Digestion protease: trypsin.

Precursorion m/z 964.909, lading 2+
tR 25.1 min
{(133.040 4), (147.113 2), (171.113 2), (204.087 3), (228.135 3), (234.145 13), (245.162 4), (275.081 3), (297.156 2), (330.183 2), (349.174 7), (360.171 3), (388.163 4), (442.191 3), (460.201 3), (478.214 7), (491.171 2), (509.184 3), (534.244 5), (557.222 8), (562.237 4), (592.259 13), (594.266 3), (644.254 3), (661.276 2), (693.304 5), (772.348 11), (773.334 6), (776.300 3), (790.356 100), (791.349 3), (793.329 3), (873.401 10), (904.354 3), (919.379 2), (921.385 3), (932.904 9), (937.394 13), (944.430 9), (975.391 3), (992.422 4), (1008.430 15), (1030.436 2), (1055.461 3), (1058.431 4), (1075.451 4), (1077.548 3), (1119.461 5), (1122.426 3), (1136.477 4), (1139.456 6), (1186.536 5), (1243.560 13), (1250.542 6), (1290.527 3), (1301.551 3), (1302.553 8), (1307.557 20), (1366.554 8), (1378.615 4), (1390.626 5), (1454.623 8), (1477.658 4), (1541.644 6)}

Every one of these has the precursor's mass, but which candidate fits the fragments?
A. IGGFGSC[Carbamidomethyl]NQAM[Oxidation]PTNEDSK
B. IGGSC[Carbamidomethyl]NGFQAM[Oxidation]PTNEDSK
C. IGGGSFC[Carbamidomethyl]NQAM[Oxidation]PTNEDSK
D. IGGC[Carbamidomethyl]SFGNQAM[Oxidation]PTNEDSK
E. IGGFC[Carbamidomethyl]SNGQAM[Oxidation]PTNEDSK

Candidate D, IGGC[Carbamidomethyl]SFGNQAM[Oxidation]PTNEDSK. Tally of matched b and y ions: 17 for A, 17 for B, 17 for C, 21 for D and 17 for E.

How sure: 0.99
Identified fragments:
147.113: y1
234.145: y2
349.174: y3
478.214: y4
592.259: y5
693.304: y6
790.356: y7
937.394: y8
1008.430: y9
1136.477: y10
1250.542: y11
1307.557: y12
1454.623: y13
1541.644: y14
171.113: b2
228.135: b3
388.163: b4
793.329: b8
921.385: b9
992.422: b10
1139.456: b11
460.201: y4-H2O
772.348: y7-H2O
773.334: y7-NH3
919.379: y8-H2O
944.430: y9-CH4SO
1119.461: y10-NH3
1186.536: y11-CH4SO
1243.560: y12-CH4SO
1290.527: y12-NH3
1390.626: y13-CH4SO
1477.658: y14-CH4SO
661.276: b7-H2O
776.300: b8-NH3
904.354: b9-NH3
975.391: b10-NH3
1122.426: b11-NH3
360.171: a4
932.904: prec-CH4SO 2+
275.081: int. GGC[Carbamidomethyl]
442.191: int. PTNE
557.222: int. PTNED
644.254: int. PTNEDS